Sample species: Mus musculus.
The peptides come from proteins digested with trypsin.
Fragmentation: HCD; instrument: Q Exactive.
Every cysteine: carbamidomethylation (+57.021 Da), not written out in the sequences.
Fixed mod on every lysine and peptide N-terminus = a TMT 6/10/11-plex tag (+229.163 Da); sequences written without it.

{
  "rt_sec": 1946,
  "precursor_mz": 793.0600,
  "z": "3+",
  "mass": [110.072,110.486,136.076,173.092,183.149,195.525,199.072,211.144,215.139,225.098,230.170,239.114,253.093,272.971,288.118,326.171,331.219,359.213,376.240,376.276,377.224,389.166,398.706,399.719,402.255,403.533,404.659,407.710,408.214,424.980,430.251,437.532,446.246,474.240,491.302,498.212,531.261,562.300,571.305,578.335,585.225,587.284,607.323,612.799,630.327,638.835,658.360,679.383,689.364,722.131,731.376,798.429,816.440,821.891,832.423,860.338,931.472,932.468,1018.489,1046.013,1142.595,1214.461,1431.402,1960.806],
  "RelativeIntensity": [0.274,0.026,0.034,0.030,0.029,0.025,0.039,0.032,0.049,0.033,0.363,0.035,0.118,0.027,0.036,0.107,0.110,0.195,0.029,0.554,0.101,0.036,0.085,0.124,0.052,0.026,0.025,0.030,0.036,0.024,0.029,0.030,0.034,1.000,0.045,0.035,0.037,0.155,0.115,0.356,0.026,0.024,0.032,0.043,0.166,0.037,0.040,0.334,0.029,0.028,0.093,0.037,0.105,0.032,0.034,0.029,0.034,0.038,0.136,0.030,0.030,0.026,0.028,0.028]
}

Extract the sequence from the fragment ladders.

The precursor at m/z 793.0600 with charge 3+ has a neutral mass of 2376.158 Da.

Beginning at water plus a proton (19.018), read the y ions from the C-terminus:
y1 376.276: +357.258 = K(+229.16)
y2 491.302: +115.026 = D
y3 578.335: +87.033 = S
y4 679.383: +101.048 = T
y5 816.440: +137.057 = H
y6 931.472: +115.032 = D
From the last y ion to the whole peptide (MH+): 1445.69 = an unresolved gap

b ladder as read from the N-terminus, with a proton (1.007) as the base:
b1 359.213: +358.206 = E with the terminal +229.16
b2 474.240: +115.027 = perhaps D
b3 531.261: +57.021 = G
b4 630.327: +99.066 = V
b5 731.376: +101.049 = T
b6 832.423: +101.047 = T
b(n) 1018.489: +186.066 = a gap that may be W, or A + D, or E + G (this step gives no order)

Between the cleavages of b 1018.489 and y 931.472, by the precursor mass: 428.21 = an unresolved gap

These steps get as far as E[115.027]GVTT[186.066][428.21]DHTSDK, leaving the gaps open.

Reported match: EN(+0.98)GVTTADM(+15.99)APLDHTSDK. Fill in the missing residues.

The gap of 115.027 is N(+0.98), calculated 115.027.
The gap of 186.066 is AD, calculated 186.064.
The gap of 428.21 is M(+15.99)APL, calculated 428.209.
The whole peptide comes to 2376.152 Da, against 2376.158 measured.

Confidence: 98%
Identified fragments: immonium H (110.072); internal TA (173.092); internal PL-28 (183.149); internal PL (211.144); internal DH-28 (225.098); intact tag (230.170); internal HT (239.114); internal DH (253.093); internal TAD (288.118); internal PLD (326.171); a1 (331.219); b1 (359.213); y1 (376.276); internal TTAD (389.166); y5-18(2+) (399.719); a2 (446.246); b2 (474.240); y2 (491.302); b3 (531.261); y8-18(2+) (562.300); y8(2+) (571.305); y3 (578.335); b4 (630.327); y4 (679.383); b5 (731.376); y5-18 (798.429); y5 (816.440); b6 (832.423); y6 (931.472); y6+i (932.468); b8 (1018.489)